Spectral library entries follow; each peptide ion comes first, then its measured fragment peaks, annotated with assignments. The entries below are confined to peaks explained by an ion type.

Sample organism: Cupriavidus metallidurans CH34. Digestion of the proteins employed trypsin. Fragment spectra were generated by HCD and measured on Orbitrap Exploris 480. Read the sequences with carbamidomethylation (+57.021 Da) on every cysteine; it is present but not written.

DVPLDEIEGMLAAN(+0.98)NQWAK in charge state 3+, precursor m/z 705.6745
157.133: 0.06 int LA-28;
159.091: 0.09 imm. W;
183.149: 0.15 int PL-28;
185.128: 0.05 int LA;
187.071: 0.04 int EG;
187.107: 1.00 a2;
211.144: 0.08 int PL;
215.102: 0.16 b2;
218.150: 0.11 y2;
229.118: 0.03 int LD;
243.108: 0.06 int NQ;
245.076: 0.07 int DE;
312.155: 0.04 b3;
326.171: 0.26 int PLD;
404.229: 0.17 y3;
429.176: 0.07 int AN(+0.98)NQ;
455.213: 0.35 int PLDE;
487.202: 0.04 int DEIE;
515.263: 0.05 y4-17;
532.293: 0.05 y4;
568.297: 0.17 int PLDEI;
646.330: 0.17 y5;
697.339: 0.11 int PLDEIE;
744.329: 0.04 y6-17;
761.358: 0.28 y6;
815.369: 0.04 y7-17;
832.394: 0.45 y7;
903.432: 0.49 y8;
968.452: 0.05 b9;
1016.518: 0.14 y9;
1204.582: 0.07 y11;
1333.618: 0.06 y12
Confidence: 90%
Lower-ranked matches: DVPLDEIEGMLAANN(+0.98)QWAK [5%]

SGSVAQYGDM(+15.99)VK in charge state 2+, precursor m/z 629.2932
136.075: 0.50 imm. Y;
147.113: 0.49 y1;
214.082: 0.91 b3-18;
232.093: 1.00 b3;
313.151: 0.40 b4-18;
565.268: 0.49 y5;
856.385: 0.37 y7;
863.425: 0.90 y8-64;
927.422: 0.82 y8
Confidence: 99%

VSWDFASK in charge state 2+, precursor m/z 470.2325
120.081: 0.35 imm. F;
129.102: 0.22 y1-18;
147.114: 0.39 y1;
159.092: 0.80 imm. W;
159.112: 1.00 a2;
187.108: 0.48 b2;
234.144: 0.56 y2;
235.107: 0.23 int DF-28;
263.103: 0.33 int DF;
274.118: 0.33 int SW;
302.113: 0.34 int WD;
305.181: 0.44 y3;
334.139: 0.26 int DFA;
389.146: 0.68 int SWD;
452.253: 0.79 y4;
567.276: 0.74 y5;
753.362: 0.46 y6;
840.385: 0.84 y7
Confidence: 99%

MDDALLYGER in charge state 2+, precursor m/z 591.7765
136.075: 0.24 imm. Y;
158.093: 0.08 y1-17;
175.119: 0.42 y1;
187.071: 0.08 int DA;
219.080: 0.23 a2;
231.061: 0.07 int DD;
247.075: 0.33 b2;
300.156: 0.09 int DAL;
302.097: 0.29 int DDA;
344.154: 0.11 y3-17;
361.183: 0.30 y3;
362.101: 0.64 b3;
415.185: 0.14 int DDAL;
433.139: 0.18 b4;
507.220: 0.15 y4-17;
524.245: 0.71 y4;
620.303: 0.07 y5-17;
637.330: 1.00 y5;
750.413: 0.66 y6;
821.452: 0.42 y7;
936.478: 0.67 y8;
1051.504: 0.60 y9
Confidence: 99%